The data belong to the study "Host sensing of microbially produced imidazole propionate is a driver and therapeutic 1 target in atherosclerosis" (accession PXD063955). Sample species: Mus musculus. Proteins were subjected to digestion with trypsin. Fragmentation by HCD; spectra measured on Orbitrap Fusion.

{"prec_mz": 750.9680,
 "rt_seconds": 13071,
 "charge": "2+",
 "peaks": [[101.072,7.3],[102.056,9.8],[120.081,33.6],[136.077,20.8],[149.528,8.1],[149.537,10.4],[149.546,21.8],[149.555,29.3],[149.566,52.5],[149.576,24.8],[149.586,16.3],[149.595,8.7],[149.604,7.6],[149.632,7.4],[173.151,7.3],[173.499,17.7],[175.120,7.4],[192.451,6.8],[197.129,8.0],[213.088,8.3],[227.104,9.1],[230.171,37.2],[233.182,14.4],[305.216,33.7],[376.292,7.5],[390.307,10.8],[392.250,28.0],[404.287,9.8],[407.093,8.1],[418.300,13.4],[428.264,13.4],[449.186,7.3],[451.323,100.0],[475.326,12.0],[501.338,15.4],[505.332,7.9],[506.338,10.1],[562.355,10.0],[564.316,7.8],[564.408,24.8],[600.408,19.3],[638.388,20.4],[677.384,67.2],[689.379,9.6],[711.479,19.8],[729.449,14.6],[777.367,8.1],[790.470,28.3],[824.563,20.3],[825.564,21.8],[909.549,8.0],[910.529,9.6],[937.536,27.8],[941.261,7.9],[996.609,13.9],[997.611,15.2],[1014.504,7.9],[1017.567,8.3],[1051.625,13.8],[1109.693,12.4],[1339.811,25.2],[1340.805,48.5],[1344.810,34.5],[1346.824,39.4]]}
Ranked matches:
- [TMTpro]-SIGDIFLK[TMTpro] (99%)
PTMs: a TMTpro tag on the N-terminus and a TMTpro tag on K8
Molecular formula: C58[13C]14H119N11[15N]4O18
Calculated mass: 1499.9209 Da
Precursor error: +0.4 ppm
Bond coverage: 7 of 7
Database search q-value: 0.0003
Protein: Protein ECT2 (Ect2, Q07139)
Position in protein: 531-538
Species: Mus musculus
Order not fixed by the main ion series: none
Matched peaks: 451.32 -> y1 +K[TMTpro], 564.41 -> y2 +L, 711.48 -> y3 +F, 824.56 -> y4 +I, 996.61 -> y6 +GD, 1109.69 -> y7 +I, 392.25 -> b1 +[TMTpro]-S, 505.33 -> b2 +I, 562.36 -> b3 +G, 677.38 -> b4 +D, 790.47 -> b5 +I, 937.54 -> b6 +F, 909.55 -> a6, 120.08 -> imm(F), 305.22 -> intact tag, 997.61 -> y6 iso1